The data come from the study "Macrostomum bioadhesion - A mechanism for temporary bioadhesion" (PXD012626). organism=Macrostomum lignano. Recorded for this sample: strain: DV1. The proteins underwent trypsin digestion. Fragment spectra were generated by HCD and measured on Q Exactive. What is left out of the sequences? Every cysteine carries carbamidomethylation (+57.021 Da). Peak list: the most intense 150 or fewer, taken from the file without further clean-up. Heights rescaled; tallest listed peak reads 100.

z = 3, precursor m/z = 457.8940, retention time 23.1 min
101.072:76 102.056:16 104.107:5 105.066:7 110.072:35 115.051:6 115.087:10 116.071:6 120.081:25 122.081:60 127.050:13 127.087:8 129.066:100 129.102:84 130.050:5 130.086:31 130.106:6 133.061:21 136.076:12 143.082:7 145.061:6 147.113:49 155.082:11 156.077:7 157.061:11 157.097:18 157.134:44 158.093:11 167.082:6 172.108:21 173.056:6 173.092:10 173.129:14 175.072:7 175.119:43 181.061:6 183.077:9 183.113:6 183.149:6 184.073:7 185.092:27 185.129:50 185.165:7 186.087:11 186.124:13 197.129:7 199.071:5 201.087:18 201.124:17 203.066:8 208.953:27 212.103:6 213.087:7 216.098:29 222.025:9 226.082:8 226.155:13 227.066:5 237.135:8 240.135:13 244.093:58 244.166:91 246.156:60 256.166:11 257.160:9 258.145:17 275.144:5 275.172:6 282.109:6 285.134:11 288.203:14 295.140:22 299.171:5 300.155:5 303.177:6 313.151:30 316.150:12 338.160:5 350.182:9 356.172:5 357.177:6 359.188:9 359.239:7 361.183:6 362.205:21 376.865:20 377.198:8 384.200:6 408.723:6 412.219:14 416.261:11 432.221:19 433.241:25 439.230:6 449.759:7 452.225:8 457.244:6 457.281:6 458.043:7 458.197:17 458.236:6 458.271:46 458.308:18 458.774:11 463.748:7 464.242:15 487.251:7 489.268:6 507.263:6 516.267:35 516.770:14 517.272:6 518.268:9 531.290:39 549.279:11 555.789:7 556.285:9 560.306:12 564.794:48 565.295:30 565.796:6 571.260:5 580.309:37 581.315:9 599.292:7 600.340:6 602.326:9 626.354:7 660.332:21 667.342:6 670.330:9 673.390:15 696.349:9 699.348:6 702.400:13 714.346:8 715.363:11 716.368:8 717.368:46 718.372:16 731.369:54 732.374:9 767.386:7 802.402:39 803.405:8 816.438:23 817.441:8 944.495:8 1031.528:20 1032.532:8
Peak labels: 147.113 (y(1)), 275.172 (y(2)), 362.205 (y(3)), 433.241 (y(4)), 580.309 (y(5)), 717.368 (y(6)), 359.188 (y(6)^2), 816.438 (y(7)), 408.723 (y(7)^2), 944.495 (y(8)), 1031.528 (y(9)), 516.267 (y(9)^2), 564.794 (y(10)^2), 376.865 (y(10)^3), 129.066 (b(2)), 244.093 (b(3)), 129.102 (y(1)-H2O), 130.086 (y(1)-NH3), 257.160 (y(2)-H2O), 258.145 (y(2)-NH3), 173.092 (y(3)-NH3^2), 350.182 (y(6)-H2O^2), 463.748 (y(8)-H2O^2), 464.242 (y(8)-NH3^2), 507.263 (y(9)-H2O^2), 555.789 (y(10)-H2O^2), 556.285 (y(10)-NH3^2), 226.082 (b(3)-H2O), 101.072 (a(2)), 216.098 (a(3)), 295.140 (int PSQ-H2O), 313.151 (int PSQ), 356.172 (int HFA), 412.219 (int PSQV), 452.225 (int SQVH), 549.279 (int PSQVH), 696.349 (int PSQVHF), 110.072 (imm(H)), 120.081 (imm(F)), 130.106 (y(1)-H2O iso1), 377.198 (y(10)^3 iso1), 516.770 (y(9)^2 iso1), 517.272 (y(9)^2 iso2), 565.295 (y(10)^2 iso1), 565.796 (y(10)^2 iso2), 581.315 (y(5) iso1), 718.372 (y(6) iso1), 817.441 (y(7) iso1), 1032.532 (y(9) iso1)
Matches:
- AGDPSQVHFASQK (prob. 99%)
Chemical formula: C59H90N18O20
Calculated mass: 1370.6579 Da
Error: +1.7 ppm
Backbone bonds with an ion: 11 of 12
Order not shown by the fragments: A1-G2